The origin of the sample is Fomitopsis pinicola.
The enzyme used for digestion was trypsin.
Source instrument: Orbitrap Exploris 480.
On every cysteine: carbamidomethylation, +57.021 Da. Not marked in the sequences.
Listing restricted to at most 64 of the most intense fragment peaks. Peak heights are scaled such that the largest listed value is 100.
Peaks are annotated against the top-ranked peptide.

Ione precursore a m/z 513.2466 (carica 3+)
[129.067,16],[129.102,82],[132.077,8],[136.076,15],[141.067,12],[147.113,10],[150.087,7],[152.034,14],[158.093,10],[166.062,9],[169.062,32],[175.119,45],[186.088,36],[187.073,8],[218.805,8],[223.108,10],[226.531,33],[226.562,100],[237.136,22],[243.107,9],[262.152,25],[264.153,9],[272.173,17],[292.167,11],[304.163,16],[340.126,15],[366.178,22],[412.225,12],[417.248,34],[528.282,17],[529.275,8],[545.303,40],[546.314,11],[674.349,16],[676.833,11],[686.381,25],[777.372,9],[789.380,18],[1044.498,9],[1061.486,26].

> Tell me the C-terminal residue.
Arginine, written R.

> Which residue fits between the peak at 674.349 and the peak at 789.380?
Gap: 115.031 | Match: aspartate (D) | Residue mass: 115.027

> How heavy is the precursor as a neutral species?
Neutral mass = 3 × (m/z − 1.00728) = 1536.718 Da.

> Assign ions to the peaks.
175.119 y1, 304.163 y2, 417.248 y3, 545.303 y4, 674.349 y5, 789.380 y6, 1061.486 y9, 676.833 y11^2, 186.088 b2, 528.282 y4-NH3, 264.153 y4-H2O^2, 169.062 b2-NH3, 366.178 b7-H2O^2, 158.093 a2, 292.167 int YK, 136.076 imm. Y

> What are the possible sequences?
GQYKGTNDEQLER
Est. probability: 0.99

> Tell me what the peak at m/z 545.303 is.
You are looking at y4 at m/z 545.303, which corresponds to the last 4 residues (QLER), charge 1+.

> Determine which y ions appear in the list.
y1, y2, y3, y4, y5, y6, y9 and y11.

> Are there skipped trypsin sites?
Yes, 1: after K4.

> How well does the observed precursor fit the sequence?
The mass error is +0.7 ppm, as the calculated m/z is 513.2462.